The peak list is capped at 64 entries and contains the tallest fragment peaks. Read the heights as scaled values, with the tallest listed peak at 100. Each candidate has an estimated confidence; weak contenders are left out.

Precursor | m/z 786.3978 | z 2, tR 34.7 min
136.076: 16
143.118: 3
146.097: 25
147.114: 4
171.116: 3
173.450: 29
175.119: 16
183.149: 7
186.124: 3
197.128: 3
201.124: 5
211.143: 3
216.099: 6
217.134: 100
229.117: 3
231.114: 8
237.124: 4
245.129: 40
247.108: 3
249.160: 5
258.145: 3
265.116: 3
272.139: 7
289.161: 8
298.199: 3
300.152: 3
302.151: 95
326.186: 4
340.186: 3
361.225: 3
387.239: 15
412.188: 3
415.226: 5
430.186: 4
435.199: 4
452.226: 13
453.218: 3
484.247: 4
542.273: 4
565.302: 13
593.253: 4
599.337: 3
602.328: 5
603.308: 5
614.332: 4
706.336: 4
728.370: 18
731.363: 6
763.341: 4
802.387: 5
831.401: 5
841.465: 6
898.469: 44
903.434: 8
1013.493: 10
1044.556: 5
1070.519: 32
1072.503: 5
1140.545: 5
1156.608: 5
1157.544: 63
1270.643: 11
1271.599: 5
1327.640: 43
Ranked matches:
  [Delta:H(2)C(2)]-AFGLSGDGLYLYNR (80%)
  none of these (20%)
Peak labels:
* 217.134 = a2
* 302.151 = b3
* 1157.544 = y10
* 898.469 = y7
* 1327.640 = y12
* 245.129 = b2
* 1070.519 = y9
* 728.370 = y5
* 175.119 = y1
* 136.076 = immonium Y
* 387.239 = a4
* 565.302 = y4
* 452.226 = y3
* 1270.643 = y11
* 1013.493 = y8
* 289.161 = y2
* 272.139 = y2-NH3
* 841.465 = y6
* 415.226 = b4
* 1140.545 = y10-NH3
* 201.124 = internal LS
* 484.247 = b5-H2O
* 435.199 = y3-NH3
* 258.145 = internal GLS

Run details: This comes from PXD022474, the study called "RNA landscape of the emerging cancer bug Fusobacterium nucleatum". Species: Fusobacterium nucleatum subsp. nucleatum ATCC 23726. Sample details: strain: ATCC 23726. Proteolysis was carried out with trypsin. MS instrument: Orbitrap Fusion | fragmentation: HCD.